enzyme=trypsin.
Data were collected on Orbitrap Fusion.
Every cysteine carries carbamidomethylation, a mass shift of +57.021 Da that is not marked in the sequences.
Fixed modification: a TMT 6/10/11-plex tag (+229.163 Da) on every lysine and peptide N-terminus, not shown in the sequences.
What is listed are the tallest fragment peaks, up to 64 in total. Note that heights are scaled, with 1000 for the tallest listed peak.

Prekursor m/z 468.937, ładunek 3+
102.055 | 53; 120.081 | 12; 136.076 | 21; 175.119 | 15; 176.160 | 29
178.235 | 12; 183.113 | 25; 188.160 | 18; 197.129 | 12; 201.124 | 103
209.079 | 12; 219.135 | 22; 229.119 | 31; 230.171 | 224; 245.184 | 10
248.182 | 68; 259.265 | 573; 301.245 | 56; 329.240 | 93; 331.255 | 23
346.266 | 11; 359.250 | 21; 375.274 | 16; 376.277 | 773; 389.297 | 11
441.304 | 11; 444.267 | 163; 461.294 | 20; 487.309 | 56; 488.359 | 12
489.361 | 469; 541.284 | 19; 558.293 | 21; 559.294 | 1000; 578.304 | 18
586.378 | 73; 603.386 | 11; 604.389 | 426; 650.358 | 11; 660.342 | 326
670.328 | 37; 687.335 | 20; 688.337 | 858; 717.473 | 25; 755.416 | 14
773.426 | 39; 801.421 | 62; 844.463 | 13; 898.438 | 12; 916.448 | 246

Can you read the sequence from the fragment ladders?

The precursor appears at m/z 468.937 with charge 3+; its neutral mass is 1403.789 Da.

y ladder (C-terminus first), start = water + proton (19.018):
y1 376.277: +357.259 = K(+229.16)
y2 489.361: +113.084 = L/I
y3 604.389: +115.028 = D
y4 717.473: +113.084 = L/I
Final y -> MH+: 687.32 = residues left unassigned

b ladder, read from the N-terminal end, beginning with a proton (1.007):
b1 329.240: +328.233 = V with the terminal +229.16
b2 444.267: +115.027 = D
b3 559.294: +115.027 = D
b4 688.337: +129.043 = E
b5 801.421: +113.084 = L/I
b6 916.448: +115.027 = D
Whole peptide (MH+, less water) minus the last b ion: 470.34 = perhaps K(+229.16) + L/I (order unknown)

Answer: the peptide is VDDELDLK, with calculated mass 1403.791 Da. The mass differences alone cannot distinguish L from I.

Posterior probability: 0.99
Interpreted peaks: imm. E = 102.055; internal-LD-CO = 201.124; internal-LD = 229.119; whole tag = 230.171; y2++ = 245.184; a1 = 301.245; b1 = 329.240; y1-NH3 = 359.250; y1 = 376.277; b2 = 444.267; y2 = 489.361; b3-H2O = 541.284; b3 = 559.294; y3-H2O = 586.378; y3 = 604.389; a4 = 660.342; b4-H2O = 670.328; b4 = 688.337; y4 = 717.473; a5 = 773.426; b5 = 801.421; b6-H2O = 898.438; b6 = 916.448